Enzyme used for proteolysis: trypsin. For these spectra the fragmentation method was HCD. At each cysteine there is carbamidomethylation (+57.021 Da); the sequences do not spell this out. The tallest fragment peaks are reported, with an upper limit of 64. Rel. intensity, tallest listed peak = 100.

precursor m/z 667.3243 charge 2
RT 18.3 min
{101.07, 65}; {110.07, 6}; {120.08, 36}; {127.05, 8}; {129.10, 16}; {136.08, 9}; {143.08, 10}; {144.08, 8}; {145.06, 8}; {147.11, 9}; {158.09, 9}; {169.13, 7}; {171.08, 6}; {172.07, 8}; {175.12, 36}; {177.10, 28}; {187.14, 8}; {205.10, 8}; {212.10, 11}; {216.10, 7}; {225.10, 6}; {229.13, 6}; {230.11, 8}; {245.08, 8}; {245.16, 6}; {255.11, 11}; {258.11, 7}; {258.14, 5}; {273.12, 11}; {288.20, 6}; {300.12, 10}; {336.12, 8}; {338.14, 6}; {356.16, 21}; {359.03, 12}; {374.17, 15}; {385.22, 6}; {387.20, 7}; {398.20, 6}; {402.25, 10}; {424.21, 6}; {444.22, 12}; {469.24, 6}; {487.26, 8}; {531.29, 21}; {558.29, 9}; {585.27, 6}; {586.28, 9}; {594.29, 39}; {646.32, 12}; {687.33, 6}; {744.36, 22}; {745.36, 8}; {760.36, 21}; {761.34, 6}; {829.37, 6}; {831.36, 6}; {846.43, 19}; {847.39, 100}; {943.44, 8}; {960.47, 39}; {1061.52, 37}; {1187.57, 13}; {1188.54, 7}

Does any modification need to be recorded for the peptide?
Negative.

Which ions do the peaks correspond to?
* 847.39 = y7
* 101.07 = immonium Q
* 960.47 = y8
* 1061.52 = y9
* 175.12 = y1
* 356.16 = b4-H2O
* 760.36 = y6
* 531.29 = y4
* 374.17 = b4
* 646.32 = y5
* 255.11 = b3-H2O
* 212.10 = int. QT-H2O
* 273.12 = b3
* 402.25 = y3
* 158.09 = y1-NH3
* 127.05 = b2-H2O
* 245.08 = int. DE
* 145.06 = b2
* 487.26 = b5
* 230.11 = int. QT
* 943.44 = y8-NH3
* 216.10 = int. SQ
* 469.24 = b5-H2O
* 385.22 = y3-NH3
* 288.20 = y2

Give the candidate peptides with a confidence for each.
GSQTLSNDENLR, firm

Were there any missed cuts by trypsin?
No.

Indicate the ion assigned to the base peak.
The annotation at m/z 847.39 is y7, which stands for the last 7 residues (SNDENLR), charge 1+.

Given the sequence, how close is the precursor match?
Theory gives m/z 667.3208; the error is then +5.3 ppm.